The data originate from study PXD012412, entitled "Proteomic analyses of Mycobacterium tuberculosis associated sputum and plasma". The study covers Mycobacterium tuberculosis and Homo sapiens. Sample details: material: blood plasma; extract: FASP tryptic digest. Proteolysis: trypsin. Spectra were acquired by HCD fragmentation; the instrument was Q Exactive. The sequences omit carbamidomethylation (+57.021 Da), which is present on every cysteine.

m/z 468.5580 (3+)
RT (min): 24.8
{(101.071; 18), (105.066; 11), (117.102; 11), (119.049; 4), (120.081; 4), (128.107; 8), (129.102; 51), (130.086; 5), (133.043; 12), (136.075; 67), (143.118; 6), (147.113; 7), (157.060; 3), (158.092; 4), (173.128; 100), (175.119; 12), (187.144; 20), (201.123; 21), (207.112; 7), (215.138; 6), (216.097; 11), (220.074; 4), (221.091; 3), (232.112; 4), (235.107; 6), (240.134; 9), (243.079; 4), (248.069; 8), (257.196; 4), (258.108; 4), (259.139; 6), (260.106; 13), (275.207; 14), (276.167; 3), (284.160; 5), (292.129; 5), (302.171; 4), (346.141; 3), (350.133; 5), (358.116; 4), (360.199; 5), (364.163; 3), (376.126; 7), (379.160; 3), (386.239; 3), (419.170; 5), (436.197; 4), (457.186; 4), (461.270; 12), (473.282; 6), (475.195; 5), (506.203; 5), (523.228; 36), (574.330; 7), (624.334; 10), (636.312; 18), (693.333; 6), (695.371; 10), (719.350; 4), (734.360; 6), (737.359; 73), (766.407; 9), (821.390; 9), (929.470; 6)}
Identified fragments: immonium Y 136.08, y1-H2O 129.10, immonium Q 101.07, y2 275.21, b2 260.11, y4 461.27, immonium C(cam) 133.04, y5 624.33, y6 695.37, y7 766.41, y1 147.11, internal CSQ 376.13, y8 929.47, b4 475.20, y1-NH3 130.09, internal YGE 350.13, internal AYG 292.13, internal CSQ-H2O 358.12, a2 232.11, y2-H2O 257.20, b4-H2O 457.19, internal SQY 379.16, y3-H2O 386.24
Best hit: VCSQYAAYGEKK - confident
Modifications: only the fixed ones
Elemental formula: C61H94N16O20S
Calculated mass: 1402.6551 Da
Mass error: -2.1 ppm
Intensity explained: 37%
Cleavages seen: 8 of 11
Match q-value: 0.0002
Source protein: Vitamin D-binding protein (GC, P02774)
Location: 219-230
Species: Homo sapiens
Neutral mass: 1402.652 Da
Stretches of unproven order: V1-C2, S3-Q4, G9-E10